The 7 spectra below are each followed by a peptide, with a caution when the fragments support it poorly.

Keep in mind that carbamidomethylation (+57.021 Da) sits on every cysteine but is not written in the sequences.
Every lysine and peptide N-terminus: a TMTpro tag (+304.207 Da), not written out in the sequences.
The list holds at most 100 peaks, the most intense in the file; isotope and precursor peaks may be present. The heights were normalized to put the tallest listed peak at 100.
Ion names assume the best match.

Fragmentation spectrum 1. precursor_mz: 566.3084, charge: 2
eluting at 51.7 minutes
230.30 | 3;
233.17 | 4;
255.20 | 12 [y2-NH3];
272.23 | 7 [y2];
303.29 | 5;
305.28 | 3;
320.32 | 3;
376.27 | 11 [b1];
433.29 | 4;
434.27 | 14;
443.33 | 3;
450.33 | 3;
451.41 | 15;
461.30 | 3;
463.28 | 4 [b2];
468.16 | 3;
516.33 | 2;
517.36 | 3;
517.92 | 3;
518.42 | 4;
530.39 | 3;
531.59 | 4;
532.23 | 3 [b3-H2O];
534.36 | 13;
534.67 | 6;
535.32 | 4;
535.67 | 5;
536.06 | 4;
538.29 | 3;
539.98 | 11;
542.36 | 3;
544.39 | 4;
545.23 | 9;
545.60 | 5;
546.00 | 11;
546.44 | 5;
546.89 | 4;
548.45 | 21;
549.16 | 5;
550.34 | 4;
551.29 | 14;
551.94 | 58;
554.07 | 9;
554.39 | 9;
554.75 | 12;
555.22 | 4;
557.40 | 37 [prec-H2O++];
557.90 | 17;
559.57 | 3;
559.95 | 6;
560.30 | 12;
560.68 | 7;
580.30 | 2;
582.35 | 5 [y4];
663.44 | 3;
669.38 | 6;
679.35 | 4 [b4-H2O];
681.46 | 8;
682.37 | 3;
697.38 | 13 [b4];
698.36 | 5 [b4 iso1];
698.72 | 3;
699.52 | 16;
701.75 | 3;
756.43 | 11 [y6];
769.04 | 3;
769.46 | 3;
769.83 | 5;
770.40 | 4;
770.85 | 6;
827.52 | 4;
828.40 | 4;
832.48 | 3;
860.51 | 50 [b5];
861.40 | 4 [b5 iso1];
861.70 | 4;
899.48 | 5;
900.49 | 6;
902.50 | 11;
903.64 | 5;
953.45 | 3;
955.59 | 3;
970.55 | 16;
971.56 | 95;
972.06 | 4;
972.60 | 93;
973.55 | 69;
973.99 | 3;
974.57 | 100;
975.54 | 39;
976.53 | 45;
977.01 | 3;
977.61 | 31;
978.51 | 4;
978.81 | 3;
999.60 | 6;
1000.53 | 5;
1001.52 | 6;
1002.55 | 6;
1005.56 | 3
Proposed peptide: ASSFYPR (prob. 0.90)
PTMs: only the fixed ones; Elemental formula: C46[13C]7H79N11[15N]2O14; Precursor mass error: -2.0 ppm

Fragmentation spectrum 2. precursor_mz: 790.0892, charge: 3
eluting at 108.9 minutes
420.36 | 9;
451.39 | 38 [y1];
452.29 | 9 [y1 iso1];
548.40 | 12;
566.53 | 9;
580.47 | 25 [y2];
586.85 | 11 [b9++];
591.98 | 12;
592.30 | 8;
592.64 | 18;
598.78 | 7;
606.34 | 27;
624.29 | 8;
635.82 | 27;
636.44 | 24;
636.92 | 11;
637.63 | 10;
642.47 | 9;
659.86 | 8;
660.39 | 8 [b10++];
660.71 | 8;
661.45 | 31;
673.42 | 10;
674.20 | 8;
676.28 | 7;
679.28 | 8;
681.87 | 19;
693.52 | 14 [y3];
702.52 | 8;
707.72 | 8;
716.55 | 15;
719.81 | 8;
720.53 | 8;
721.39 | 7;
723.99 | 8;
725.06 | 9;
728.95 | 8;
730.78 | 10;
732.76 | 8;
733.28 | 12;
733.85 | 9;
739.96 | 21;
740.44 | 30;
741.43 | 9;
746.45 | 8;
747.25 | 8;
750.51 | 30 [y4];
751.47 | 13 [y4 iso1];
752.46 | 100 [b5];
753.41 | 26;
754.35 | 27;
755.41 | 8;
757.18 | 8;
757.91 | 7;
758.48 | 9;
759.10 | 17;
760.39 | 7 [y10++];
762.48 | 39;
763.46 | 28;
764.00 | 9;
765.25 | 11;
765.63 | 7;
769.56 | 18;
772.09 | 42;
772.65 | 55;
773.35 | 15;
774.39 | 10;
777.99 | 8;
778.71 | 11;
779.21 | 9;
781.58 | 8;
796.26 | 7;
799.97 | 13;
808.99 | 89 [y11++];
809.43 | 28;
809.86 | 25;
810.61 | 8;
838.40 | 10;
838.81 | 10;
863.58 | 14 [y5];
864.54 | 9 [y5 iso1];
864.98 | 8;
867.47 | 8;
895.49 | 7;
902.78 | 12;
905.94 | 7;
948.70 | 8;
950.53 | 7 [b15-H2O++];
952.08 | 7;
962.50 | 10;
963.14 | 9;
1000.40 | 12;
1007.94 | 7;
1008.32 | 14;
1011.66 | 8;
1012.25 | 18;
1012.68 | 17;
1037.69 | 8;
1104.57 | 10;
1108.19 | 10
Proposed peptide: AGFGDPHGEFWLGLEK (prob. 0.99)
PTMs: only the fixed ones; Elemental formula: C99[13C]14H164N22[15N]4O29; Precursor mass error: -2.1 ppm

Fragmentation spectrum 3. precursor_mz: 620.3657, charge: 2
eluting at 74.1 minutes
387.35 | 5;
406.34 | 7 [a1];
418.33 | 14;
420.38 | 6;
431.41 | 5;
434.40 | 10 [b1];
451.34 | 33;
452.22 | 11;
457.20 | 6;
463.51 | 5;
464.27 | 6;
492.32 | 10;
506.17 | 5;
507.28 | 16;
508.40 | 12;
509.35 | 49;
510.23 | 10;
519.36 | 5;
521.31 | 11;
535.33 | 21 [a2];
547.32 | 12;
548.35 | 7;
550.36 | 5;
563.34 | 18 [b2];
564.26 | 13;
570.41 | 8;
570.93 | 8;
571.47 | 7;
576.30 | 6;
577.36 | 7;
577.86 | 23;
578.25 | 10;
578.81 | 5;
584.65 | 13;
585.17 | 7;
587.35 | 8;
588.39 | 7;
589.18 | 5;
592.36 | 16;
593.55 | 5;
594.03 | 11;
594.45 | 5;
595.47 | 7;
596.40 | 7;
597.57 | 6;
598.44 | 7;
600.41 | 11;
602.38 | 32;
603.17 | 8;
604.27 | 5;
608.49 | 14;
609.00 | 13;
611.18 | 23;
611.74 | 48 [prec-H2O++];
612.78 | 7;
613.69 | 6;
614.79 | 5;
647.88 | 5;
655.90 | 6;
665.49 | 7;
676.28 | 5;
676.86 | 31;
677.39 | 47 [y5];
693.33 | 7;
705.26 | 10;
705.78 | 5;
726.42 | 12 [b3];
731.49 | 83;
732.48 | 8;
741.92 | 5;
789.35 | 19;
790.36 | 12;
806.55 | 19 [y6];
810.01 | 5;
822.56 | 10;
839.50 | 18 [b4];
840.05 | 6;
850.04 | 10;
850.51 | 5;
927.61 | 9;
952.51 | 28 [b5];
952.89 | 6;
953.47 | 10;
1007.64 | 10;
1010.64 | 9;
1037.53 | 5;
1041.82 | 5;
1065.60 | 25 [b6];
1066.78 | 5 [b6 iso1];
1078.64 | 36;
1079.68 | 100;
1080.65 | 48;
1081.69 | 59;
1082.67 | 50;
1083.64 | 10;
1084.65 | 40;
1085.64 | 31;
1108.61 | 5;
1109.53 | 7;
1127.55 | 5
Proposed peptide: EEYLLLR (prob. 0.45); else EEILYLR (prob. 0.10); else EELLYLR (prob. 0.10); else something else (prob. 0.35)

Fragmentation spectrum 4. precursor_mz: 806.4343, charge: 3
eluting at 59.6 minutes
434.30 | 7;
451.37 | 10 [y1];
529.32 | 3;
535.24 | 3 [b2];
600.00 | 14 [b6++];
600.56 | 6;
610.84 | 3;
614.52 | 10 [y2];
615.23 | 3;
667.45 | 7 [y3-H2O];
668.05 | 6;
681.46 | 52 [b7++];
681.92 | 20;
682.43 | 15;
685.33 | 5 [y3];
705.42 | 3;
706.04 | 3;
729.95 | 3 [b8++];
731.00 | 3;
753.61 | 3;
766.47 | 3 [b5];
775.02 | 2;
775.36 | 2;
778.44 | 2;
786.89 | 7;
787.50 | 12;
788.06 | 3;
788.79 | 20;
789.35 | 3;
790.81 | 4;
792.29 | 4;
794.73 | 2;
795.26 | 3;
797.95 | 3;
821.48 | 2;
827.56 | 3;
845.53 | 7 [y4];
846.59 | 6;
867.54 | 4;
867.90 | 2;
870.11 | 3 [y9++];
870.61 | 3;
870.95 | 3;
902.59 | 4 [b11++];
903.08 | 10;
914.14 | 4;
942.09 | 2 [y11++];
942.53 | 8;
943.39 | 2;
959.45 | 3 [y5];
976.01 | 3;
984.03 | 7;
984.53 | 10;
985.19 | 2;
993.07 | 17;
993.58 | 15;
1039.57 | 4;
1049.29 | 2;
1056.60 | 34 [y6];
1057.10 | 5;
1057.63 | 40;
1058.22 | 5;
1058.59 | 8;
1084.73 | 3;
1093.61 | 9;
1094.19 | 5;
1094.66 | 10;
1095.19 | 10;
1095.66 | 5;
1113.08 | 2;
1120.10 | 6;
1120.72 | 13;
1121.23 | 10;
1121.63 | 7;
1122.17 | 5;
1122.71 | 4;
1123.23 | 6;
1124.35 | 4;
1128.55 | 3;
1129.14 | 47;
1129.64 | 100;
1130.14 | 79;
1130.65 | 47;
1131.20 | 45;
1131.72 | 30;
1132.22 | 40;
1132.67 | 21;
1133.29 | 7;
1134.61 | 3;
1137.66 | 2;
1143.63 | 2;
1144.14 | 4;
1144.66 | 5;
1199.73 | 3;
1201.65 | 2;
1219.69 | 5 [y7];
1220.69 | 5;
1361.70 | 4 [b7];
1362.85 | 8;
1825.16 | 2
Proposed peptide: ETGSSKYPNCAYK (prob. 0.90)
PTMs: only the fixed ones; Elemental formula: C88[13C]21H172N20[15N]6O32S; Precursor mass error: -2.8 ppm

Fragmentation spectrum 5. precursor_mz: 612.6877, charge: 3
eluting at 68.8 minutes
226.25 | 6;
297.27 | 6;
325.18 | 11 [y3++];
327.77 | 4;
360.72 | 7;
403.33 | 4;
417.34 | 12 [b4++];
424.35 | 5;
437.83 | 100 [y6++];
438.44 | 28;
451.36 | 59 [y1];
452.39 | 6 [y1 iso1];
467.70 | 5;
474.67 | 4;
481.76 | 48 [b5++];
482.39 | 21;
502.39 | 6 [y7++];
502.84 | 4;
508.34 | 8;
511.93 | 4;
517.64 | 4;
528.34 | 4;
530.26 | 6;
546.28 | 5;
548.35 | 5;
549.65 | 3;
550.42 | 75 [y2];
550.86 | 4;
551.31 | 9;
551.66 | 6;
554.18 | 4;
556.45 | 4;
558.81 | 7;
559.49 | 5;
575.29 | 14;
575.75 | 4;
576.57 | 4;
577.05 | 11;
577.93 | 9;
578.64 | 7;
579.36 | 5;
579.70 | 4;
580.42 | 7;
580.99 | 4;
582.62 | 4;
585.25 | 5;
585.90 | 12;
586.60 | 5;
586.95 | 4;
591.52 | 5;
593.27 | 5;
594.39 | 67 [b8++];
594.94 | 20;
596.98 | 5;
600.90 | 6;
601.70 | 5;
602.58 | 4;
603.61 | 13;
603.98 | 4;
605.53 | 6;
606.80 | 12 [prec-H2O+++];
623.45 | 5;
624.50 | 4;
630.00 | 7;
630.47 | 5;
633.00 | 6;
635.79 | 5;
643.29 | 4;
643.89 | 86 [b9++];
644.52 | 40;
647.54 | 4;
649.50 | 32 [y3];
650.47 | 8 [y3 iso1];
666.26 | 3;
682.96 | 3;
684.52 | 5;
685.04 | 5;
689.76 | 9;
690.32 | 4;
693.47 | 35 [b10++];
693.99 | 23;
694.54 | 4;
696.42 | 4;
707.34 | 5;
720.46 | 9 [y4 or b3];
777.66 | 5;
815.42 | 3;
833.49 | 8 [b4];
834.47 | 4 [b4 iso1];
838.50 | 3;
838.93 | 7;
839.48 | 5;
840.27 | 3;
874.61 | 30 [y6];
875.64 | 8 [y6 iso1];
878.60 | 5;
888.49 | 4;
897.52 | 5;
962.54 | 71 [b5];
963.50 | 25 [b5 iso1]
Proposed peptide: YHDIEPGAVVK (prob. 0.99)
PTMs: only the fixed ones; Elemental formula: C72[13C]14H136N16[15N]4O23; Precursor mass error: -1.4 ppm

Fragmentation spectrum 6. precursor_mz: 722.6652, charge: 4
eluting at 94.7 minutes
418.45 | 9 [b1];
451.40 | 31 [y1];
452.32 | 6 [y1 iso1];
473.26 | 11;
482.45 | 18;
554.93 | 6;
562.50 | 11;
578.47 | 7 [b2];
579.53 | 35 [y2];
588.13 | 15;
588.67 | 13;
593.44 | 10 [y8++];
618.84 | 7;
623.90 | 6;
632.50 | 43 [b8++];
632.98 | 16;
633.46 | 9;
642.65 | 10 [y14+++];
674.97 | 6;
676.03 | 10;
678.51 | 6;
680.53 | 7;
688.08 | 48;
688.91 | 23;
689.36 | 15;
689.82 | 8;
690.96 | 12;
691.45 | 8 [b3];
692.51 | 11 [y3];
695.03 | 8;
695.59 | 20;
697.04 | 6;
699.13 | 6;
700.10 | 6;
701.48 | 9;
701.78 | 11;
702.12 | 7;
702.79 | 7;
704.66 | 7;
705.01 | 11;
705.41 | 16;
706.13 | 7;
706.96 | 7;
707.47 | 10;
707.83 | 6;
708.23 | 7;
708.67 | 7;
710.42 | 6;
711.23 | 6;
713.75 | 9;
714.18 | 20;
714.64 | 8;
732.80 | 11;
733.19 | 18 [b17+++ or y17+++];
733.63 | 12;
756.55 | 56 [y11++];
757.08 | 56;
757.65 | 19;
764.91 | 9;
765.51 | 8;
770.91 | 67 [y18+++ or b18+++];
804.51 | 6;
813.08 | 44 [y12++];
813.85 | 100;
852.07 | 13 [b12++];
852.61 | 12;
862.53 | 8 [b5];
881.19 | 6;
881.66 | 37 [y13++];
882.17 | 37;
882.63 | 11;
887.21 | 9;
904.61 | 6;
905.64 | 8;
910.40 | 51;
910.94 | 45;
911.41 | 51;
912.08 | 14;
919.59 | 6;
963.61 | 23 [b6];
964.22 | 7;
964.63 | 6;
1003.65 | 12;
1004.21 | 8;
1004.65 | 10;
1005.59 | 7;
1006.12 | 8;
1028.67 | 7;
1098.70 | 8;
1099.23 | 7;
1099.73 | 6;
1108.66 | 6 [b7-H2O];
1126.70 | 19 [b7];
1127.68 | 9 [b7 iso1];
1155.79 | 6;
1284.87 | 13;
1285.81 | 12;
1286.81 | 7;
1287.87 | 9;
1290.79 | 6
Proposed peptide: ICLGNTYHLGLRPGPELIQK (prob. 0.99)
PTMs: only the fixed ones; Elemental formula: C118[13C]14H217N31[15N]4O34S; Precursor mass error: -2.8 ppm

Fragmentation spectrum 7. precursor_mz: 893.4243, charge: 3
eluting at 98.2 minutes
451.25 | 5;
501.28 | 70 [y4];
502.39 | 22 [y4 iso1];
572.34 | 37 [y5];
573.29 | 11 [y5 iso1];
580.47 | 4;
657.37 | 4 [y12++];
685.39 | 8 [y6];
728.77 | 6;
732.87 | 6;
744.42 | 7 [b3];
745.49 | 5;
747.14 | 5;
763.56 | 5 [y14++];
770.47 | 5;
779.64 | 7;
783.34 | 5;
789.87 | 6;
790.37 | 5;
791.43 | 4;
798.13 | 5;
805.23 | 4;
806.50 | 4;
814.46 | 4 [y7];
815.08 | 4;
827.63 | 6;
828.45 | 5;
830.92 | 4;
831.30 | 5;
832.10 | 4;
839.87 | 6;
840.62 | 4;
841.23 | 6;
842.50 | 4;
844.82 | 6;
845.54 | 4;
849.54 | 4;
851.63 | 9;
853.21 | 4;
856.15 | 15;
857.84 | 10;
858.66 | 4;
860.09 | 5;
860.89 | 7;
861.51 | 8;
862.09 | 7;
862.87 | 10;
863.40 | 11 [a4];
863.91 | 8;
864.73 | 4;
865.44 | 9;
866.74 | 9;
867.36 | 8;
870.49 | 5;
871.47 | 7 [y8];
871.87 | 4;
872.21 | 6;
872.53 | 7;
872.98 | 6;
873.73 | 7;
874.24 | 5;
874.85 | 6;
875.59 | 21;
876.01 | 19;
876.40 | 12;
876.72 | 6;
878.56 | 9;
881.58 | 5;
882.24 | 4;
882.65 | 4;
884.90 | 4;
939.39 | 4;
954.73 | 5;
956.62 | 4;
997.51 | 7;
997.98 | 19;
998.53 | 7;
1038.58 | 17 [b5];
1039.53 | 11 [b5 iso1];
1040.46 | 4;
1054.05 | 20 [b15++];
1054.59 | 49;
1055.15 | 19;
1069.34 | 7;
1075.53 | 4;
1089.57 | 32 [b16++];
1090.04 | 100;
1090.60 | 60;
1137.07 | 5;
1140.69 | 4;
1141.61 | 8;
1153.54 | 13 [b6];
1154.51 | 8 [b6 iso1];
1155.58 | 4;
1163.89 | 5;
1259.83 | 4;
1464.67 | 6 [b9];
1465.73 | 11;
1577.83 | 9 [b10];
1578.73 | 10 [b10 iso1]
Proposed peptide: M[+15.9949]EYFFDPDVLTEGELAPNDR (prob. 0.90)
PTMs: oxidation on M1; Elemental formula: C113[13C]7H177N25[15N]2O40S; Precursor mass error: -1.2 ppm

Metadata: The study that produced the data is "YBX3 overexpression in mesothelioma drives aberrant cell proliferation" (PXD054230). Source species: Homo sapiens. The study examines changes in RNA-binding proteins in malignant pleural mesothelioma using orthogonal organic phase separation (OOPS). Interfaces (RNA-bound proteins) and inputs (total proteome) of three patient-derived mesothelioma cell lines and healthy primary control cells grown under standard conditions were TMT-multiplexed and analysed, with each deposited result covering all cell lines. OOPS (AGPC phase partition) interfaces and inputs solubilised in RapiGest, reduced, alkylated, trypsin digested, TMTpro labelled, high-pH reverse-phase fractionated; nano-LC C18 on Orbitrap Eclipse, DDA with TMT MS2/MS3. The peptides result from digestion with trypsin. Peptide fragmentation: CID. Expect fragment mass errors of up to 0.5 m/z.